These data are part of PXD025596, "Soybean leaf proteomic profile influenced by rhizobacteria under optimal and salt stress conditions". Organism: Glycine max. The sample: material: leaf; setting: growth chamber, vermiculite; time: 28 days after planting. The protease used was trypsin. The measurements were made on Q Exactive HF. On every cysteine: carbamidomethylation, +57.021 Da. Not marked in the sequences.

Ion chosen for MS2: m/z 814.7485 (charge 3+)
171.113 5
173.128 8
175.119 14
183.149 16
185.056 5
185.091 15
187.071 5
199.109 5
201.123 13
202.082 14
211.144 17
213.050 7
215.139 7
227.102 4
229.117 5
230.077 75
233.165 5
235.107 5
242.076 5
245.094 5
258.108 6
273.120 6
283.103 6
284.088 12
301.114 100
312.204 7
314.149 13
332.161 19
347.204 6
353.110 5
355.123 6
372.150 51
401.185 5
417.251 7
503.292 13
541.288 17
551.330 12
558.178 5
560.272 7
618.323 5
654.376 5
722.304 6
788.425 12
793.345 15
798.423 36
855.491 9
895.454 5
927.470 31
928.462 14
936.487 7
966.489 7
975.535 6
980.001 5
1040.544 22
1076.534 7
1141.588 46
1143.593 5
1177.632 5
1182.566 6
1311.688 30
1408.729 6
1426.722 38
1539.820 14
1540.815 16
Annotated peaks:
y1+ +R 175.119
y3+ +TA 347.204
y5+ +GH 541.288
y6+ +I 654.376
y8+ +GS 798.423
y9+ +E 927.470
y10+ +L 1040.544
y11+ +T 1141.588
y13+ +GL 1311.688
y14+ +D 1426.722
y15+ +I 1539.820
b2+ +ND 230.077
b3+ +A 301.114
b4+ +A 372.150
y14-H2O+ 1408.729
b2-NH3+ 213.050
b3-H2O+ 283.103
b3-NH3+ 284.088
b4-NH3+ 355.123
a2+ 202.082
a3+ 273.120
int(GL) 171.113
int(IS-CO) 173.128
int(SP) 185.091
int(DA) 187.071
int(IS) 201.123
int(LT) 215.139
int(ID) 229.117
int(SF) 235.107
int(DAA) 258.108
int(PSF-H2O) 314.149
int(PSF) 332.161
int(PSFID) 560.272
y15+ isotope 1540.815
Leading candidate: NDAAISPSFIDGLTLEGSIGHTAR
Confidence in the match: high, 99%
Runners-up: none
Modified residues: none
Formula: C105H168N30O37
Error: +2.0 ppm
Matched intensity: 74%
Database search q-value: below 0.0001
Species: Glycine max
Measured neutral mass: 2441.224 Da